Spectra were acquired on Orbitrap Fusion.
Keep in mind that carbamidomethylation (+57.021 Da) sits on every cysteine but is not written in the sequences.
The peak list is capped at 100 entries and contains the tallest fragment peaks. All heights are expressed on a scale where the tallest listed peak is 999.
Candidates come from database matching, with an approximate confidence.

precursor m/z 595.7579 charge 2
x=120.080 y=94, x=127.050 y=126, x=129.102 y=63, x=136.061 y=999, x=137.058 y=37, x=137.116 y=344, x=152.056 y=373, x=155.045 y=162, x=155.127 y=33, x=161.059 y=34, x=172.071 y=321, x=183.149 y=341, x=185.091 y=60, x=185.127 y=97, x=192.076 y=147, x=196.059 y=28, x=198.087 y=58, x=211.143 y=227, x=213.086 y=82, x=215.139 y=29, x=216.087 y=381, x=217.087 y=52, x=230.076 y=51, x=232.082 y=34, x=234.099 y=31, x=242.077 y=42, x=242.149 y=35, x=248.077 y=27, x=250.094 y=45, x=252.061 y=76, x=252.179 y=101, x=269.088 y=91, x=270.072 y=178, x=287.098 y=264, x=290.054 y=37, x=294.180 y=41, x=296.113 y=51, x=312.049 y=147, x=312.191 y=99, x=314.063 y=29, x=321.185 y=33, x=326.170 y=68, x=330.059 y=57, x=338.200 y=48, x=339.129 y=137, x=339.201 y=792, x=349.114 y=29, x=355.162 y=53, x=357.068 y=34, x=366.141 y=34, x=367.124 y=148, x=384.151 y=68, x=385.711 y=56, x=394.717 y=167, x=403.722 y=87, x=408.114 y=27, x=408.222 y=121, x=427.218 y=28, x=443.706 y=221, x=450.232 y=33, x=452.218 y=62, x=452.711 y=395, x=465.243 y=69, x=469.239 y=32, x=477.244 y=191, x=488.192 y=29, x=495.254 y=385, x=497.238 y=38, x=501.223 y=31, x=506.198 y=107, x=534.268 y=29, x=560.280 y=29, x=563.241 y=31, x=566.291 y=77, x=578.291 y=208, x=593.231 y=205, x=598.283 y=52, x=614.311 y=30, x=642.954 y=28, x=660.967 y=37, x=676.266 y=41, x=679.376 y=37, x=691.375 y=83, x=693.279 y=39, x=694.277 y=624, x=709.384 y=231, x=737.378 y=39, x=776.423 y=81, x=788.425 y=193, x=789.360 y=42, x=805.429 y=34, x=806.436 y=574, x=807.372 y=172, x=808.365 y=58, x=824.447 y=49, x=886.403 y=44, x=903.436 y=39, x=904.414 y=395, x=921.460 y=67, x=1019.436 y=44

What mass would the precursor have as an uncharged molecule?
The expression (m/z − 1.00728) × 2 evaluates to 1189.501 Da.

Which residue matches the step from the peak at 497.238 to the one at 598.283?
The gap comes to 101.045. The residue that fits is threonine (T), residue mass 101.048.

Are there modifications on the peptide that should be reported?
Yes, this peptide carries phosphorylation on S8 and a heavy SILAC label on R11.

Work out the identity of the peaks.
185.127 [y1 +R[+10.0083]], 242.149 [y2 +G], 339.201 [y3 +P], 506.198 [y4 +S[+79.9663]], 593.231 [y5 +S], 694.277 [y6 +T], 904.414 [y8 +PL], 452.711 [y8^2], 1019.436 [y9 +D], 172.071 [b2 +GN], 287.098 [b3 +D], 384.151 [b4 +P], 497.238 [b5 +L], 598.283 [b6 +T], 321.185 [y3-H2O], 408.222 [y4-H3PO4], 488.192 [y4-H2O], 495.254 [y5-H3PO4], 676.266 [y6-H2O], 339.129 [y6-NH3^2], 709.384 [y7-H3PO4], 806.436 [y8-H3PO4], 886.403 [y8-H2O], 403.722 [y8-H3PO4^2], 443.706 [y8-H2O^2], 921.460 [y9-H3PO4], 501.223 [y9-H2O^2], 155.045 [b2-NH3], 269.088 [b3-H2O], 270.072 [b3-NH3], 366.141 [b4-H2O], 367.124 [b4-NH3], 469.239 [a5], 183.149 [PL-CO internal], 185.091 [DP-CO internal], 211.143 [PL internal], 213.086 [DP internal], 215.139 [LT internal], 230.076 [ND internal], 294.180 [PLT-H2O internal], 312.191 [PLT internal], 326.170 [DPL internal], 427.218 [DPLT internal]

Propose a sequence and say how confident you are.
GNDPLTSS[+79.9663]PGR[+10.0083]
Match probability: 99%

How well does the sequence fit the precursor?
The calculated m/z comes out at 595.7575, for an error of +0.7 ppm.

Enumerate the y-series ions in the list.
y1, y2, y3, y4, y5, y6, y8 and y9.

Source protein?
DNA replication licensing factor MCM2 (MCM2, P49736), residues 20 to 30.

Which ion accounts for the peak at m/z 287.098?
What appears at m/z 287.098 is b3, namely the first 3 residues (GND), charge 1+.